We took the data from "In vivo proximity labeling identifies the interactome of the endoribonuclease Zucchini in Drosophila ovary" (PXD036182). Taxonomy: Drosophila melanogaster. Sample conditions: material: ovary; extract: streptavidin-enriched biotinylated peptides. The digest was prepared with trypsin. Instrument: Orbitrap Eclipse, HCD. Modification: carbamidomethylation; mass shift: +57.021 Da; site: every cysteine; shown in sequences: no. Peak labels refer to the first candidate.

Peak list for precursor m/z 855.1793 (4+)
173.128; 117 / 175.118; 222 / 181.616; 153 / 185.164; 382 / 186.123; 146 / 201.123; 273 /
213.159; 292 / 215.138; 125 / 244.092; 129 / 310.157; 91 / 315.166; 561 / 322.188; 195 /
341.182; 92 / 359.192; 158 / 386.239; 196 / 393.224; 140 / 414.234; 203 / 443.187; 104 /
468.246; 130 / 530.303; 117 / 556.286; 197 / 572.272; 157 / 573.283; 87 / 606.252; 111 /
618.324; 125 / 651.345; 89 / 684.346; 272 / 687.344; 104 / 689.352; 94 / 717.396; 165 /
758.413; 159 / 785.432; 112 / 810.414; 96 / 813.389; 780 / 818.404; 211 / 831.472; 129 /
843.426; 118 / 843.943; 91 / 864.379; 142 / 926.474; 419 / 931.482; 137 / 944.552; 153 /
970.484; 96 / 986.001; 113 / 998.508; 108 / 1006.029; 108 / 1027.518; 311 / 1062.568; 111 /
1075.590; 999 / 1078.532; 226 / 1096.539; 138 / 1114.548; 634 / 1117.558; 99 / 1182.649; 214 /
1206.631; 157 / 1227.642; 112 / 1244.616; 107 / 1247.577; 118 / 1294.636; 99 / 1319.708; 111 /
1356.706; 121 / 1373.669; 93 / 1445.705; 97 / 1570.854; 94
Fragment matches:
int IS-CO	173.128
y1	175.118
a2	185.164
int IS	201.123
b2	213.159
int TL	215.138
int DQ	244.092
y2	322.188
y3	393.224
y4	556.286
b7	618.324
y5	684.346
y6	813.389
b9	818.404
y7	926.474
b10	931.482
y8	1027.518
y9-H2O	1096.539
y9	1114.548
y10	1227.642
b13-H2O	1247.577
b26-NH3++	1294.636
Likeliest peptide: IVYGGGAAEISCSLAVAKEADQLSTLEQYAFR
Estimated probability: 0.90
Could also be: none in contention
Share of listed intensity explained: 45% | Cleavages seen: 14 of 31 | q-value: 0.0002 | Order not shown by the fragments: I1-V2, Y3-A7, A8-E9, S11-Q22